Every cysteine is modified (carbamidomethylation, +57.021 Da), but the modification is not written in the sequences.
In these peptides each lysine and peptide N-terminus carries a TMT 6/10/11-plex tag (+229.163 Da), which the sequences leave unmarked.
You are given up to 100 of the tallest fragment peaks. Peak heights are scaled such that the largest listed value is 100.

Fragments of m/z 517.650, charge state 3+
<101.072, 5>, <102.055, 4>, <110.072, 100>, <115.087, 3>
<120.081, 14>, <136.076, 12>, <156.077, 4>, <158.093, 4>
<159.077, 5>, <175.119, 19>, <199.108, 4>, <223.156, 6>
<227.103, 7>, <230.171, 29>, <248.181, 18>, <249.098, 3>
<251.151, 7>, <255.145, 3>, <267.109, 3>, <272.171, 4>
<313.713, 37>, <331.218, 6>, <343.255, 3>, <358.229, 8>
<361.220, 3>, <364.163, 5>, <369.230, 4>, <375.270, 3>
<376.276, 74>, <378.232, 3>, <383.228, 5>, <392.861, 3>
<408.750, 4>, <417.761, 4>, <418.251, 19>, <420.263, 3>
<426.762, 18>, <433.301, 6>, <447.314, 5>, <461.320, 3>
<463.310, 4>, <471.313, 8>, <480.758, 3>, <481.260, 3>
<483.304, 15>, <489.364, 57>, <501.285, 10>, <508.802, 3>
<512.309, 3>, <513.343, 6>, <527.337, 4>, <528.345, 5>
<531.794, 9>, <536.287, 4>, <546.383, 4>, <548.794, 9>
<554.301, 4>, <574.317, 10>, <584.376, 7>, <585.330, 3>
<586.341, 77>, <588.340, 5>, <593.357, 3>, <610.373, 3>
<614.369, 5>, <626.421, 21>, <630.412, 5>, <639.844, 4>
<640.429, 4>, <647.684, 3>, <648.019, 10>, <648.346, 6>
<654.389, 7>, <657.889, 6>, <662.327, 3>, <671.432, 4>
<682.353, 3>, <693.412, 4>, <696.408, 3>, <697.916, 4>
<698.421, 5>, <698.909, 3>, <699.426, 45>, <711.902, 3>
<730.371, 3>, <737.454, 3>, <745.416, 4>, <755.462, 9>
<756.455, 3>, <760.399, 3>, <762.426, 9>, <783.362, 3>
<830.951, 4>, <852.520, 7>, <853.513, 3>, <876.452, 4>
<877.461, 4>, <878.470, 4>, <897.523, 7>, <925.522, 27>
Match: QLDLPEHLK
Chance of being right: 99%
Mods: only the fixed ones; Molecular formula: C65[13C]8H121N15[15N]2O19; Calculated mass: 1549.9234 Da; Explained intensity: 65%; Bonds covered: 8 of 8; Order not shown by the fragments: none
Assigned peaks: 101.07 = immonium Q | 102.06 = immonium E | 110.07 = immonium H | 199.11 = internal PE-CO | 223.16 = internal HL-CO | 227.10 = internal PE | 230.17 = intact tag | 249.10 = internal EH-H2O | 251.15 = internal HL | 267.11 = internal EH | 313.71 = y3^2+ | 358.23 = b1 | 364.16 = internal PEH | 369.23 = y4-H2O^2+ | 376.28 = y1 | 378.23 = y4^2+ | 418.25 = y5-NH3^2+ | 426.76 = y5^2+ | 471.31 = b2 | 483.30 = y6^2+ | 489.36 = y2 | 531.79 = b7^2+ | 586.34 = b3 | 588.34 = b8^2+ | 626.42 = y3 | 671.43 = a4 | 699.43 = b4 | 737.45 = y4-H2O | 755.46 = y4 | 852.52 = y5 | 897.52 = a6 | 925.52 = b6

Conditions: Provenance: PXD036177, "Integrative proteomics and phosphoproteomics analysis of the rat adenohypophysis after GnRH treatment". Organism: Rattus norvegicus. The sample: material: adenohypophysis; multiplexed conditions: negative control and GnRH (gonadorelin) treated. Digestion: trypsin. How were the spectra acquired? On Q Exactive HF, using HCD.